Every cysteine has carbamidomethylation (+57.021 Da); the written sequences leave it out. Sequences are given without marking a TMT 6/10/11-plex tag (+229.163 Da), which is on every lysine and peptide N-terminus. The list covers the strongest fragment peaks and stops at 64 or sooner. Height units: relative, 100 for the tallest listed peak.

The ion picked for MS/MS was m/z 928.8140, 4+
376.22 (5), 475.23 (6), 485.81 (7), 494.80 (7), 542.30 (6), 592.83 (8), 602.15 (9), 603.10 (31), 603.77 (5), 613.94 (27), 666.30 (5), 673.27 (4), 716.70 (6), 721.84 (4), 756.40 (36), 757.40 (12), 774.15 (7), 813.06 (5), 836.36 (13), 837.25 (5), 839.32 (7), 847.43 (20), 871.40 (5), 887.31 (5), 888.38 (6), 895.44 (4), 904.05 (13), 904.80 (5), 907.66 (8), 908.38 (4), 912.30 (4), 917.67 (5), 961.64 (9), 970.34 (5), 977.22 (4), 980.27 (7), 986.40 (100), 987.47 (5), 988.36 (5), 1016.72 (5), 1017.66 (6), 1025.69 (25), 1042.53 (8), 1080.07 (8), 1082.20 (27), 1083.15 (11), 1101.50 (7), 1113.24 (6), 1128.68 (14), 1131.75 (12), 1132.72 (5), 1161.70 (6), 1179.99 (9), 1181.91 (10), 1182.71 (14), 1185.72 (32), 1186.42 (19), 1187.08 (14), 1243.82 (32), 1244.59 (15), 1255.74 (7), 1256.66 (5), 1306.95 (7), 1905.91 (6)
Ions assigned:
* 376.22 = y1
* 475.23 = y2
* 756.40 = y5
* 613.94 = y7²⁺
* 847.43 = y11²⁺
* 904.05 = y12²⁺
* 961.64 = y13²⁺
* 1025.69 = y14²⁺
* 1082.20 = y15²⁺
* 1131.75 = y16²⁺
* 1182.71 = y17²⁺
* 1255.74 = y18²⁺
* 871.40 = y19³⁺
* 1128.68 = y26³⁺
* 673.27 = b4
* 988.36 = b7
* 1101.50 = b8
* 602.15 = b9²⁺
* 1905.91 = b15
* 1186.42 = b19²⁺
* 1243.82 = b20²⁺
* 986.40 = b22³⁺
* 1042.53 = b24³⁺
* 1080.07 = b25³⁺
* 1016.72 = y14-H2O²⁺
Proposed sequence: VTNETLTLTFTVLQDIPVRDLKPAIVK
Reliability: 99%
PTMs: only the fixed ones
Calculated monoisotopic mass: 3711.2159 Da
Error: +3.0 ppm
From protein: Alpha-2-macroglobulin (A2M, Q7SIH1)
Position in protein: 1458-1484
Taxon: Bos taurus
Neutral mass: 3711.227 Da
Residues the ladder does not order: T2-E4, T5-T7, P17-R19, L21-K22, P23-A24

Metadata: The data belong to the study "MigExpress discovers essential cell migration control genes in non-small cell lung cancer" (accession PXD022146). The sample was sourced from Homo sapiens. Sample conditions: material: cultured cells (cell lysate); medium: RPMI with 10% FBS. Proteins were proteolysed with trypsin. Fragmentation by CID; spectra measured on Orbitrap Fusion Lumos. Fragment masses are of low resolution, good to about 0.5 m/z.